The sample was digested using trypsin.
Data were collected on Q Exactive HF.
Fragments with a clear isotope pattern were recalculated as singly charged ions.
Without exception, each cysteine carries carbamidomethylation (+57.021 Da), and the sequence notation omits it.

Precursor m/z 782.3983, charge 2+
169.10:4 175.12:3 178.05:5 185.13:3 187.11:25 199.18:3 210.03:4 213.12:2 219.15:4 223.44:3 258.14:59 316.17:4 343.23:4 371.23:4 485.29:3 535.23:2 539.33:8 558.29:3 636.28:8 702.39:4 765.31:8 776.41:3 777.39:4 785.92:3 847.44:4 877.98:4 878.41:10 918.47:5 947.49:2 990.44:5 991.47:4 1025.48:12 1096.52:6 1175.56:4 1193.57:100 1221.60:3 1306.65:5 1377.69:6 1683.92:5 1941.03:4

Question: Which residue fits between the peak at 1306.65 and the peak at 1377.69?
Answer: With a residue mass of 71.04, alanine (A) matches the gap of 71.04.

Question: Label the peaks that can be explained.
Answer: y5 at 535.23; y6 +T at 636.28; y8 +IE at 878.41; y9 +F at 1025.48; y10 +A at 1096.52; y11 +P at 1193.57; y12 +L at 1306.65; y13 +A at 1377.69; b2 +SV at 187.11; b3 +A at 258.14; b4 +L at 371.23; y11-H2O at 1175.56; b2-H2O at 169.10; a4 at 343.23; int(AL) at 185.13; int(PAF) at 316.17; int(PAFIE) at 558.29

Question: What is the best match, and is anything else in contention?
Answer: SVALPAFIETSEDGK
Conf.: 0.99
Close rivals: none close

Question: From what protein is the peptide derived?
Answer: Ribonucleoside-diphosphate reductase large chain 1 (RNR1, P21524, Saccharomyces cerevisiae), residues 447 to 461.

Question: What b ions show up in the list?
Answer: b2, b3 and b4.